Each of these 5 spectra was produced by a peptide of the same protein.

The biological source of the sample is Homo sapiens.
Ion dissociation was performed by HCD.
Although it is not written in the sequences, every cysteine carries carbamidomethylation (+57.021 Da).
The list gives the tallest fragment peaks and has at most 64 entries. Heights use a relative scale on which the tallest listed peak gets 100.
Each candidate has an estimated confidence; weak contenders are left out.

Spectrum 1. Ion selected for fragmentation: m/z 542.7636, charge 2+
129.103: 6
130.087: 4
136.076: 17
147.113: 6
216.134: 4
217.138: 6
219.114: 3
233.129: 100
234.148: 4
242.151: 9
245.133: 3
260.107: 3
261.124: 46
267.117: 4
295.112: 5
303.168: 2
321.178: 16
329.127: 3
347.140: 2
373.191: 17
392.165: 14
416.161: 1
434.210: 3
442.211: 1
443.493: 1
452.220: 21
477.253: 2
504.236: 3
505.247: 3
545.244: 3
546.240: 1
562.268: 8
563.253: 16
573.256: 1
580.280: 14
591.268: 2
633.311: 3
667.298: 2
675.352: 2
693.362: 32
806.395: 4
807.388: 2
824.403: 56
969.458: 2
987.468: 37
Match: PYMIQMSSK
Est. probability: 99%
Fragment assignments:
129.103 → y1-H2O
130.087 → y1-NH3
136.076 → Imm-Y
147.113 → y1
216.134 → y2-H2O
217.138 → internal MI-CO
233.129 → a2
234.148 → y2
242.151 → internal IQ
245.133 → internal MI
260.107 → internal QM
261.124 → b2
267.117 → internal YM-CO
295.112 → internal YM
303.168 → y3-H2O
321.178 → y3
329.127 → internal QMS-H2O
347.140 → internal QMS
373.191 → internal MIQ
392.165 → b3
434.210 → y4-H2O
452.220 → y4
477.253 → a4
504.236 → internal MIQM
505.247 → b4
562.268 → y5-H2O
563.253 → y5-NH3
580.280 → y5
633.311 → b5
675.352 → y6-H2O
693.362 → y6
806.395 → y7-H2O
824.403 → y7
969.458 → y8-H2O
987.468 → y8

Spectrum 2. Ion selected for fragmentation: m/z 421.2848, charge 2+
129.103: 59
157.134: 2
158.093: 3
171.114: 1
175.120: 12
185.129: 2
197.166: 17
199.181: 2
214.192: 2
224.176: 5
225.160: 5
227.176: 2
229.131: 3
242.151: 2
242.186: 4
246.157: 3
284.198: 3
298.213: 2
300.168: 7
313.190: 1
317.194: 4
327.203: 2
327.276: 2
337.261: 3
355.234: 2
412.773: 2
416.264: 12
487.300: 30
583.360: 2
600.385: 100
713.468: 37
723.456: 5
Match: KILAVAAR
Est. probability: 99%
Fragment assignments:
157.134 → internal LA-CO
158.093 → y1-NH3
171.114 → internal AV
175.120 → y1
185.129 → internal LA
199.181 → internal IL-CO
214.192 → a2
224.176 → b2-H2O
225.160 → b2-NH3
227.176 → internal IL
229.131 → y2-NH3
242.151 → internal AVA
242.186 → b2
246.157 → y2
284.198 → internal LAV
298.213 → internal ILA
300.168 → y3-NH3
313.190 → internal AVAA
317.194 → y3
327.276 → a3
337.261 → b3-H2O
355.234 → internal LAVA
412.773 → precursor-NH3++
416.264 → y4
487.300 → y5
583.360 → y6-NH3
600.385 → y6
713.468 → y7

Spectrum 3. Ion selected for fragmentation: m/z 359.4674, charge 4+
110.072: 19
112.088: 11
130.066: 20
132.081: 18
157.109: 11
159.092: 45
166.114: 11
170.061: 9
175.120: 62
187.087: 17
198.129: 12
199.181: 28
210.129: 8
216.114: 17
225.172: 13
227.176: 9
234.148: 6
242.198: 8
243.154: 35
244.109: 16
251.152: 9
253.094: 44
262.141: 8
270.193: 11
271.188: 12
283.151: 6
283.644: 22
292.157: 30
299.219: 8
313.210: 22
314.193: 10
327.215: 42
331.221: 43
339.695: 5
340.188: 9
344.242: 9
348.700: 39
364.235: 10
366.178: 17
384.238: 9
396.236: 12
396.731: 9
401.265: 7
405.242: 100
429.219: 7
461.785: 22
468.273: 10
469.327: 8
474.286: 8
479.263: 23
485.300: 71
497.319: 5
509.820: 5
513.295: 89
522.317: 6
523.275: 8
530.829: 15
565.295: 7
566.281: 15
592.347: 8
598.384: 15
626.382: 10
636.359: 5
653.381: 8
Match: RLGWILIHDRR
Est. probability: 99%
Fragment assignments:
110.072 → Imm-H
112.088 → Imm-R-NH3
157.109 → y1-H2O
159.092 → Imm-W
166.114 → y2++
175.120 → y1
199.181 → internal IL-CO
216.114 → internal GW-CO
227.176 → internal IL
242.198 → a2
244.109 → internal GW
251.152 → internal IH
253.094 → internal HD
270.193 → b2
283.151 → y4-H2O++
283.644 → y4-NH3++
292.157 → y4++
299.219 → a3
313.210 → y2-H2O
314.193 → y2-NH3
327.215 → b3
331.221 → y2
339.695 → y5-H2O++
340.188 → y5-NH3++
348.700 → y5++
364.235 → internal LIH
366.178 → internal IHD
396.236 → y6-H2O++
396.731 → y6-NH3++
405.242 → y6++
429.219 → y3-NH3
461.785 → y7++
479.263 → internal LIHD
485.300 → a4
513.295 → b4
565.295 → y4-H2O
566.281 → y4-NH3
598.384 → a5
626.382 → b5

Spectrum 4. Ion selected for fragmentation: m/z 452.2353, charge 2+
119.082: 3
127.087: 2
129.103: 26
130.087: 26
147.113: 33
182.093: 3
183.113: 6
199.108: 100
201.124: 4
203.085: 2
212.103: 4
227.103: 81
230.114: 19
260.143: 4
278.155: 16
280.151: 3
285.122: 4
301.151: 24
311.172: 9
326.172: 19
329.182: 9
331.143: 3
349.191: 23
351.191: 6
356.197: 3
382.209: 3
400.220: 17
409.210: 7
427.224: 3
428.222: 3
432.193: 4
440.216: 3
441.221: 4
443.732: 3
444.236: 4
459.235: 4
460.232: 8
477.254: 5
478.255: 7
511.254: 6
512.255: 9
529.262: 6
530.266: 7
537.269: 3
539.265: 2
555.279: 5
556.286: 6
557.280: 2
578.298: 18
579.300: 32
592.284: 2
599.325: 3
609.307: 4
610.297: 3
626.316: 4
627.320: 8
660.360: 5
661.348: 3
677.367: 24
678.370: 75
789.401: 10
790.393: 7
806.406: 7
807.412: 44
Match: PEVTQAMK
Est. probability: 99%
Fragment assignments:
129.103 → y1-H2O
130.087 → y1-NH3
147.113 → y1
183.113 → internal VT-H2O
199.108 → a2
201.124 → internal VT
203.085 → internal AM
212.103 → internal TQ-H2O
227.103 → b2
230.114 → internal TQ
260.143 → y2-H2O
278.155 → y2
301.151 → internal TQA
311.172 → internal VTQ-H2O
326.172 → b3
329.182 → internal VTQ
331.143 → internal QAM
349.191 → y3
400.220 → internal VTQA
409.210 → b4-H2O
427.224 → b4
432.193 → internal TQAM
477.254 → y4
537.269 → b5-H2O
555.279 → b5
578.298 → y5
626.316 → b6
677.367 → y6
806.406 → y7

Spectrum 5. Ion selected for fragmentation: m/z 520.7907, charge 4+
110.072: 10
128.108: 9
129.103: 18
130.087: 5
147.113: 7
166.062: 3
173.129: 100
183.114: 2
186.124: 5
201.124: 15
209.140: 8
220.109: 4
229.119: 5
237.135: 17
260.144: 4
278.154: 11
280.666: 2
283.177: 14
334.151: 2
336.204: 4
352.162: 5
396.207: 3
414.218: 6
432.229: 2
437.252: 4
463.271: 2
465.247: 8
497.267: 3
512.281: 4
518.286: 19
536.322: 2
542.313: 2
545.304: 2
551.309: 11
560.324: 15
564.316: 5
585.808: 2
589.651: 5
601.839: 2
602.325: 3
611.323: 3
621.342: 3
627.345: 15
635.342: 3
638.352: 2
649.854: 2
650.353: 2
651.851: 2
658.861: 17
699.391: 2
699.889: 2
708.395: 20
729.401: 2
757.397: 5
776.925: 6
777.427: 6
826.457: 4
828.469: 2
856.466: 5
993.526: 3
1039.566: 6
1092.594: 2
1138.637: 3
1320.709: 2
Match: SILDVHVNVGGRSSVPGKMK
Est. probability: 99%
Fragment assignments:
110.072 → Imm-H
129.103 → y1-H2O
130.087 → y1-NH3
147.113 → y1
173.129 → a2
183.114 → b2-H2O
186.124 → internal GK
201.124 → b2
209.140 → internal VH-CO
229.119 → internal LD
237.135 → internal VH
260.144 → y2-H2O
278.154 → y2
280.666 → y5++
283.177 → internal PGK
336.204 → internal VHV
352.162 → internal DVH
414.218 → internal PGKM
463.271 → y4
465.247 → internal LDVH
518.286 → y15+++
551.309 → y16+++
560.324 → y5
589.651 → y17+++
601.839 → y12++
627.345 → y18+++
649.854 → y13-H2O++
650.353 → y13-NH3++
658.861 → y13++
699.391 → y14-H2O++
699.889 → y14-NH3++
708.395 → y14++
729.401 → y7-NH3
776.925 → y15++
777.427 → y15++ isotope
826.457 → y16++

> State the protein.
Tyrosine aminotransferase (TAT, P17735).

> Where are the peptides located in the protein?
PYMIQMSSK (3-11), SILDVHVNVGGRSSVPGKMK (16-35), PEVTQAMK (91-98), KILAVAAR (232-239), RLGWILIHDRR (288-298).

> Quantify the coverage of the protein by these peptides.
Together they cover 56 out of 454 residues (12%).